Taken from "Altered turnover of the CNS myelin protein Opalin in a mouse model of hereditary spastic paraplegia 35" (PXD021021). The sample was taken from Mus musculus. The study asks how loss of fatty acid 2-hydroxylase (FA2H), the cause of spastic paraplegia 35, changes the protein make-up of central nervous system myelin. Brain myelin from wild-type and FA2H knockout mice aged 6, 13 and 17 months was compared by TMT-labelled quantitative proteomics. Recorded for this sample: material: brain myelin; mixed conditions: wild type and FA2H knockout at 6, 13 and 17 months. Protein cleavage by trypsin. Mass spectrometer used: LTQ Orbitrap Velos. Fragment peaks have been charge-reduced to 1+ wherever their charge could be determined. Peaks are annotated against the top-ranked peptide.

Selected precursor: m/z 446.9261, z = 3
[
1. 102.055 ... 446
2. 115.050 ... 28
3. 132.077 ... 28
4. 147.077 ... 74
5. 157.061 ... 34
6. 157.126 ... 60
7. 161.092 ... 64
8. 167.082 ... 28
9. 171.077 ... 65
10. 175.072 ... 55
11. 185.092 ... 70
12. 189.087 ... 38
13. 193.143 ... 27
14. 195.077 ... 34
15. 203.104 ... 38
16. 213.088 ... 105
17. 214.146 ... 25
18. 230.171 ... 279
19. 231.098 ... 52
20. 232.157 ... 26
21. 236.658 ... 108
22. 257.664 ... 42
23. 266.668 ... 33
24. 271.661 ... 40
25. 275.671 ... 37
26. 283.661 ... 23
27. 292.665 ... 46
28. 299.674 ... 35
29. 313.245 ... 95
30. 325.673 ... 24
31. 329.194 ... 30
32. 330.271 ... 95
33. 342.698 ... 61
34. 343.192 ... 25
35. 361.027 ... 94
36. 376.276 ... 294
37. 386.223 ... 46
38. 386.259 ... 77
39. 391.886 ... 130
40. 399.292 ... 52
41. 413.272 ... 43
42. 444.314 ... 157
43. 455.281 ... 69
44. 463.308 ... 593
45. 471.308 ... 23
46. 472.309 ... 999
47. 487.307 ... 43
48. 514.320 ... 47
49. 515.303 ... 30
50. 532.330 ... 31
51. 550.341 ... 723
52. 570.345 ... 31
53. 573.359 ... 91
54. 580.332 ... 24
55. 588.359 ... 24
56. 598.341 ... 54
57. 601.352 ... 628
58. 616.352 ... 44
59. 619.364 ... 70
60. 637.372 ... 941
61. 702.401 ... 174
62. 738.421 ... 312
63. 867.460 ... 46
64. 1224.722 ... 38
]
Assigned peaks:
376.276 → y1 +K[TMT6plex]
463.308 → y2 +S
232.157 → y2²⁺
550.341 → y3 +S
275.671 → y3²⁺
637.372 → y4 +S
738.421 → y5 +T
867.460 → y6 +E
1224.722 → y7 +K[TMT6plex]
472.309 → b2 +NK[TMT6plex]
236.658 → b2²⁺
601.352 → b3 +E
702.401 → b4 +T
532.330 → y3-H2O
266.668 → y3-H2O²⁺
619.364 → y4-H2O
455.281 → b2-NH3
292.665 → b3-NH3²⁺
342.698 → b4-H2O²⁺
343.192 → b4-NH3²⁺
444.314 → a2
573.359 → a3
147.077 → int(SS-CO)
157.061 → int(SS-H2O)
161.092 → int(TS-CO)
171.077 → int(TS-H2O)
175.072 → int(SS)
189.087 → int(TS)
203.104 → int(ET-CO)
213.088 → int(ET-H2O)
231.098 → int(ET)
487.307 → int(K[TMT6plex]E)
570.345 → int(K[TMT6plex]ET-H2O)
588.359 → int(K[TMT6plex]ET)
102.055 → E immonium
230.171 → intact tag
Rank 1: NK[TMT6plex]ETSSSK[TMT6plex] - very high
Molecular formula: C50[13C]8H101N13[15N]2O20
Calculated mass: 1337.7556 Da
Precursor error: +0.6 ppm
Matched intensity: 84%
Bond coverage: 7 of 7
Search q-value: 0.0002
From protein: Breast carcinoma-amplified sequence 1 homolog (Bcas1, Q80YN3)
Location: 538-545
Organism: Mus musculus
Observed mass: 1337.756 Da